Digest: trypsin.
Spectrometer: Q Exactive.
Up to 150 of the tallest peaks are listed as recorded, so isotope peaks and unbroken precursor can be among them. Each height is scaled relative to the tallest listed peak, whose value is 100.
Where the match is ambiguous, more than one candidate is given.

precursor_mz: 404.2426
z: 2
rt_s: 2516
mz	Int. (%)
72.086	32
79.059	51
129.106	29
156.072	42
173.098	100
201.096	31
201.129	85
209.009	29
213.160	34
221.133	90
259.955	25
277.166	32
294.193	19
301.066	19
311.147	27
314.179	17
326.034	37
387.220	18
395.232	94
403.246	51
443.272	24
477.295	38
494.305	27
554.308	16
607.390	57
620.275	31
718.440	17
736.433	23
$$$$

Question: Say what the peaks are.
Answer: y2 +FK (294.193), y3 +T (395.232), y4 +V (494.305), y5 +I (607.390), y6 +E (736.433), b2 +AE (201.096), b3 +I (314.179), y1-H2O (129.106), y2-NH3 (277.166), y4-NH3 (477.295), y6-H2O (718.440), a2 (173.098)

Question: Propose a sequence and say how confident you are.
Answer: AEIVTFK
Match probability: 0.99
Lower-ranked matches: -

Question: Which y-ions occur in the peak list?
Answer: y2, y3, y4, y5 and y6.

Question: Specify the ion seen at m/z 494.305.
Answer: The ion at m/z 494.305 is y4, corresponding to the last 4 residues (VTFK), charge 1+.

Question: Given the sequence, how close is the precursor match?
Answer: Against the calculated m/z of 404.2342, the error is +20.8 ppm.

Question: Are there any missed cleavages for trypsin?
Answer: There are none.